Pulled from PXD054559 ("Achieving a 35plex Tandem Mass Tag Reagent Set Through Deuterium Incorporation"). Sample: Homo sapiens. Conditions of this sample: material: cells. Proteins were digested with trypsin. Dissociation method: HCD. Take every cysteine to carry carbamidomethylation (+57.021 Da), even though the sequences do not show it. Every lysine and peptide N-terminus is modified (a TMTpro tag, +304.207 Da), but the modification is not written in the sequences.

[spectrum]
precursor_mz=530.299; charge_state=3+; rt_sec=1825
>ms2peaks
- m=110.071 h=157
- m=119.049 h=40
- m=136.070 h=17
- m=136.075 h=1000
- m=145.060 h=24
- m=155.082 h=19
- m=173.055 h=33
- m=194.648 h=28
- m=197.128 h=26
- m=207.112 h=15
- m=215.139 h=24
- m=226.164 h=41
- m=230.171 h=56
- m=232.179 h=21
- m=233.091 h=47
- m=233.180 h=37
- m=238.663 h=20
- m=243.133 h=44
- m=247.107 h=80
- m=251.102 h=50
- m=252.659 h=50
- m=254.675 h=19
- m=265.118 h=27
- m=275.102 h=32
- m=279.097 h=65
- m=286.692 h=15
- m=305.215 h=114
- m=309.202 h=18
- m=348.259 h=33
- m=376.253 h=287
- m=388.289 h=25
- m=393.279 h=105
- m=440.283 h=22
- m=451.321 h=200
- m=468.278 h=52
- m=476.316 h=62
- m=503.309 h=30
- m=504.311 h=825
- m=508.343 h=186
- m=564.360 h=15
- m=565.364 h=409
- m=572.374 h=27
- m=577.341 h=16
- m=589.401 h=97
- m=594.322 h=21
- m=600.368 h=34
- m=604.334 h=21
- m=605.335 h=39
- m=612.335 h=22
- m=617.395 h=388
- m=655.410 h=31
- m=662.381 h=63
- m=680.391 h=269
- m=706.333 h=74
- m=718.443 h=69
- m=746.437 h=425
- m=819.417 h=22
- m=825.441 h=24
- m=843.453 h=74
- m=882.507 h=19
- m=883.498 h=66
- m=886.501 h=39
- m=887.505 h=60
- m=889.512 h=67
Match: AQLEYDGGK
How sure: 0.99
Could also be: nothing close
Modifications: only the fixed ones
Bond coverage: 8 of 8
Taxon: Homo sapiens
Precursor neutral mass: 1587.875 Da
Residues whose order the peaks leave open: none
Annotated peaks: 136.075 (Y immonium), 145.060 (int. DG-CO), 173.055 (int. DG), 215.139 (int. LE-CO), 226.164 (y_1++), 243.133 (int. LE), 251.102 (int. YD-CO), 254.675 (y_2++), 279.097 (int. YD), 305.215 (intact tag), 348.259 (a_1), 376.253 (b_1), 451.321 (y_1), 476.316 (a_2), 504.311 (b_2), 508.343 (y_2), 565.364 (y_3), 589.401 (a_3), 600.368 (b_3-NH3), 617.395 (b_3), 662.381 (y_4-H2O), 680.391 (y_4), 718.443 (a_4), 746.437 (b_4), 825.441 (y_5-H2O), 843.453 (y_5)